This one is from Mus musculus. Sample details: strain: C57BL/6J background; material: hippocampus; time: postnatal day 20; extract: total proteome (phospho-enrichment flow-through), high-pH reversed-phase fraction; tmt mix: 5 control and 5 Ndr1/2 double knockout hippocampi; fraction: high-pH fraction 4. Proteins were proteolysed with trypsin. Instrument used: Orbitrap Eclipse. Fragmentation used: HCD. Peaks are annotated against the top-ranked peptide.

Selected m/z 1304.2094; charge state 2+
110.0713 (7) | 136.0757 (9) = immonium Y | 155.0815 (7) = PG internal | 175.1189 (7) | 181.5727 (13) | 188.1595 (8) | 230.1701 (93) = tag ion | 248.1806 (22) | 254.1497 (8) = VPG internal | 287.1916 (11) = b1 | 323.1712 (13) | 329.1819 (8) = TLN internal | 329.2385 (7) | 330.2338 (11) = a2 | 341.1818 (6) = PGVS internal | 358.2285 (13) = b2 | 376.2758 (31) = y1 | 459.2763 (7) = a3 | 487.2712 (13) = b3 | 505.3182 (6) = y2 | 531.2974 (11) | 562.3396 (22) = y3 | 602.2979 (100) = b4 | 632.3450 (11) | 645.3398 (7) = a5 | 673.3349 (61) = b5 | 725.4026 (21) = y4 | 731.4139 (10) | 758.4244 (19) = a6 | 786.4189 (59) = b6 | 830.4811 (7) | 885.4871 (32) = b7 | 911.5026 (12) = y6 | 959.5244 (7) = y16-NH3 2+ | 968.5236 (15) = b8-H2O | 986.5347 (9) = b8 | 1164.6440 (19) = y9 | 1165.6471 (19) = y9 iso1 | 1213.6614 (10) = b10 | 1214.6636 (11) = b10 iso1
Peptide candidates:
* [TMT6plex]-GAEDALVTLNMVPGVSVYGEK[TMT6plex] (prob. 99%)
Mods: a TMT 6/10/11-plex tag on the N-terminus and a TMT 6/10/11-plex tag on K21
Chemical formula: C110[13C]8H193N25[15N]2O36S
Monoisotopic mass: 2606.4031 Da
Error: +0.4 ppm
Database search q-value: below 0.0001
Source protein: RNA 2'-O-methyltransferase FBLL1 (Fbll1, Q80WS3)
Position in protein: 95-115
Taxon: Mus musculus
Observed mass: 2606.404 Da
Residues whose order the peaks leave open: L9-N10, M11-V12, P13-V15, S16-V17